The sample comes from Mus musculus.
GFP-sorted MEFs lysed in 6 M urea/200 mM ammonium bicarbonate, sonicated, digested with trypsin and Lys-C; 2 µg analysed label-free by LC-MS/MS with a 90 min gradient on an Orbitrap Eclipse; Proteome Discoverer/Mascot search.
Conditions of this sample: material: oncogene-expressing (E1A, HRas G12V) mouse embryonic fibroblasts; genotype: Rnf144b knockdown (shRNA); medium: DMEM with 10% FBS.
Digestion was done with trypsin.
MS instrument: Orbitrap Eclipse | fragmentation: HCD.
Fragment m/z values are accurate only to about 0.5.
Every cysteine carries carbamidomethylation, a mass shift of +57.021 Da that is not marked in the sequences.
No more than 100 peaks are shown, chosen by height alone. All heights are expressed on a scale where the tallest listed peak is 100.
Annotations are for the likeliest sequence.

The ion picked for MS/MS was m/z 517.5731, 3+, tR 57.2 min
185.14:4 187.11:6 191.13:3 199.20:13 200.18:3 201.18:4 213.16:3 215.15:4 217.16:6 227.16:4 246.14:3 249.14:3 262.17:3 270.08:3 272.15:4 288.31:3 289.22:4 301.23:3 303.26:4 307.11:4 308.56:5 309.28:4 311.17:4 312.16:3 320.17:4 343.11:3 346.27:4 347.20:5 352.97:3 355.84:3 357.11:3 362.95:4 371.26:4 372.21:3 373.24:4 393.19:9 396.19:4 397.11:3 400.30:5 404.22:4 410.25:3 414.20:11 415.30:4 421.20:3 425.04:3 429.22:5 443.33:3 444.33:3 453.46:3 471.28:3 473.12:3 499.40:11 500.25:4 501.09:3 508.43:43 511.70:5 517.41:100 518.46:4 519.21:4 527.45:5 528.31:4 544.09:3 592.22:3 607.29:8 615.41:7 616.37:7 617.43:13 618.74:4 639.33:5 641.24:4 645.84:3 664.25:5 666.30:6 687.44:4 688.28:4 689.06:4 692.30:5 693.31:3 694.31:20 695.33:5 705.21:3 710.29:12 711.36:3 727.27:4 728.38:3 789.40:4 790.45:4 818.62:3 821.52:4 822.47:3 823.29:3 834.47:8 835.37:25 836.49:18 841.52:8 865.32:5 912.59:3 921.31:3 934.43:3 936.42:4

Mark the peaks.
262.17: y2 +SR; 393.19: y3 +M; 508.43: y4 +D; 607.29: y5 +V; 694.31: y6 +S; 421.20: y7++ +F; 912.59: y8 +A; 414.20: b3 +EHF; 639.33: b5 +PQ; 320.17: b5++; 710.29: b6 +A; 355.84: b6++; 429.22: b7++ +F; 249.14: b2-H2O; 396.19: b3-H2O; 692.30: b6-H2O; 415.30: b3 M+1; 695.33: y6 M+1

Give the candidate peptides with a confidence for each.
EHFPQAFSVDMSR [0.99]

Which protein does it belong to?
Tyrosine-protein phosphatase non-receptor type 23 (Ptpn23, Q6PB44), residues 159 to 171.